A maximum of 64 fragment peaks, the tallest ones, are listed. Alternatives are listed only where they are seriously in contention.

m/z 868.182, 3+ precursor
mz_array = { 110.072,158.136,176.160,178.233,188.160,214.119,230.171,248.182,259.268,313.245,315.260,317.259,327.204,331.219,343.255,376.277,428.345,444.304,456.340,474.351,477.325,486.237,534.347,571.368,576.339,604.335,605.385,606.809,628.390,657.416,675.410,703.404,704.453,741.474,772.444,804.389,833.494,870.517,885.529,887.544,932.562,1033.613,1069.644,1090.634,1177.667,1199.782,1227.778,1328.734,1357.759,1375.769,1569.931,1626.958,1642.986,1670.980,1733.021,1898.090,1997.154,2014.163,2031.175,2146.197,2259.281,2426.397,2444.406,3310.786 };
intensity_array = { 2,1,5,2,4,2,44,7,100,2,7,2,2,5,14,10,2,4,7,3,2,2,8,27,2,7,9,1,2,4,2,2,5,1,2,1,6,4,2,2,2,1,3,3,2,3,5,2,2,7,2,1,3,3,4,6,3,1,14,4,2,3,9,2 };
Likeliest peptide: [TMT6plex]-LLN[Deamidated]GLEK[TMT6plex]PTSGTVEVAGTK[TMT6plex]
Estimated confidence: confident, 99%
PTMs: a TMT 6/10/11-plex tag on the N-terminus, deamidation on N3, a TMT 6/10/11-plex tag on K7 and a TMT 6/10/11-plex tag on K19 | Cleavages seen: 17 of 18 | Protein match: Methionine import ATP-binding protein MetN (metN, O32169) | Position in protein: 50-68 | Neutral mass: 2601.524 Da | Order taken from the database: P8-T9
Matched peaks: cleaved tag = 230.17 | a1 = 315.26 | b1 = 343.26 | y1 = 376.28 | a2 = 428.35 | b2 = 456.34 | y2 = 477.33 | y3 = 534.35 | b3 = 571.37 | y4 = 605.39 | b4 = 628.39 | int GLEK[TMT6plex] = 657.42 | y5 = 704.45 | b5 = 741.47 | y6 = 833.49 | b6 = 870.52 | b13++ = 885.53 | y7 = 932.56 | y8 = 1033.61 | y9 = 1090.63 | y10 = 1177.67 | a7 = 1199.78 | b7 = 1227.78 | y12-H2O = 1357.76 | y12 = 1375.77 | b11 = 1569.93 | a12 = 1642.99 | b12 = 1670.98 | y13 = 1733.02 | y16-H2O = 2014.16

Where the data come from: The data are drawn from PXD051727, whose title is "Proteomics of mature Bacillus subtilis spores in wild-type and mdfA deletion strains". Taxon: Bacillus subtilis PY79. Sample conditions: strain: PY79; material: mature spores; extract: high pH reversed-phase peptide fraction; fraction: 5. The protease here was trypsin. The instrument in this experiment was Orbitrap Fusion.